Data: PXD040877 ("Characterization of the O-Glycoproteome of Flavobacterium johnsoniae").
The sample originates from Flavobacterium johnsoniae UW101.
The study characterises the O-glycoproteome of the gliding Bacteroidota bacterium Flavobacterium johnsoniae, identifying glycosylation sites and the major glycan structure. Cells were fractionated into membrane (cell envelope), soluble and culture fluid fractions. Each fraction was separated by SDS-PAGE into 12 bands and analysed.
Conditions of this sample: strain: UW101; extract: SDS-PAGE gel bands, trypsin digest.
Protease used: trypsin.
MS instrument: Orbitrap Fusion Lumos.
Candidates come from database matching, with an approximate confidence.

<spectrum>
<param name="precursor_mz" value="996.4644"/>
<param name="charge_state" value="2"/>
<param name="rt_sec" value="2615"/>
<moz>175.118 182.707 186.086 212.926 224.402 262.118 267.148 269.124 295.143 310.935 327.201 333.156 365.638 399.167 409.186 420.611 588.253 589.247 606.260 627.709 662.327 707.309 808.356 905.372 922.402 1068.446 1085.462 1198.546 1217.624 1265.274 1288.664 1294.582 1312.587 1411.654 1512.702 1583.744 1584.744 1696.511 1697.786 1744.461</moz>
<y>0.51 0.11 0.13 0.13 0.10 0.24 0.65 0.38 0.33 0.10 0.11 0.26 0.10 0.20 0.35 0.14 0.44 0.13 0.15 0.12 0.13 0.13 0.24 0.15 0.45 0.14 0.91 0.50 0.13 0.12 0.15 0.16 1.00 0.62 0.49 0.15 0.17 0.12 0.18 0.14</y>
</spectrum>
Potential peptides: {"FFNATVNLYNTTW(+15.99)NDR": "70%", "something else": "30%"}
Measured neutral mass: 1990.914 Da
Ions assigned: 175.118: y(1); 186.086: internal-NA; 262.118: internal-FN; 267.148: a(2); 295.143: b(2); 327.201: internal-VNL; 333.156: internal-FNA; 409.186: b(3); 588.253: y(4)-H2O; 606.260: y(4); 662.327: b(6)-H2O; 707.309: y(5); 808.356: y(6); 905.372: y(7)-NH3; 922.402: y(7); 1085.462: y(8); 1198.546: y(9); 1294.582: y(10)-H2O; 1312.587: y(10); 1411.654: y(11); 1512.702: y(12); 1583.744: y(13); 1584.744: y(13) iso1; 1697.786: y(14)